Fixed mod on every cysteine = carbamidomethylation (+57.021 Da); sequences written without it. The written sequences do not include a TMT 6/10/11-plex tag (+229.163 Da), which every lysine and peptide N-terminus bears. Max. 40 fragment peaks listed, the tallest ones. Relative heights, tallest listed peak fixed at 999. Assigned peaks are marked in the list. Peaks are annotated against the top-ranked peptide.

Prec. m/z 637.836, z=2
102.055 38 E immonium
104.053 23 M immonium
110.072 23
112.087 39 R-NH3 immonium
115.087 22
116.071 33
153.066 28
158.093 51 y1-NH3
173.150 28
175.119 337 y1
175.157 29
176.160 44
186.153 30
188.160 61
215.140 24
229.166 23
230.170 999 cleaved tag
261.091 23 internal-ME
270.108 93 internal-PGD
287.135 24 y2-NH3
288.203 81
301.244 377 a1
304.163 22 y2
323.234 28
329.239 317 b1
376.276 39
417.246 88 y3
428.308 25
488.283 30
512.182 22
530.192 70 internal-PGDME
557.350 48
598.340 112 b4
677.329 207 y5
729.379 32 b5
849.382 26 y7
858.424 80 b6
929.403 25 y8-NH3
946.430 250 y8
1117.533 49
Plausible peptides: {"VPGDMEIER": "99%"}
Modifications: only the fixed ones; Formula: C51[13C]4H92N13[15N]O18S; Theoretical neutral mass: 1273.6539 Da; Cleavages seen: 7 of 8; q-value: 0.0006; Protein's organism: Mus musculus; Neutral mass: 1273.657 Da; Order not fixed by the main ion series: G3-D4

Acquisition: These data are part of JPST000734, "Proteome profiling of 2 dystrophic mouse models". The sample was taken from Mus musculus. Experimental condition: strain: C57BL/6 background; material: tibialis anterior muscle; health: mixed: healthy and Duchenne muscular dystrophy models; time: 16 weeks of age; multiplexed genotypes: wild type, mdx, mdx52 (3 mice each); fraction: IEF fraction 24. The peptides come from proteins digested with trypsin. Acquisition details: instrument Q Exactive, fragmentation HCD.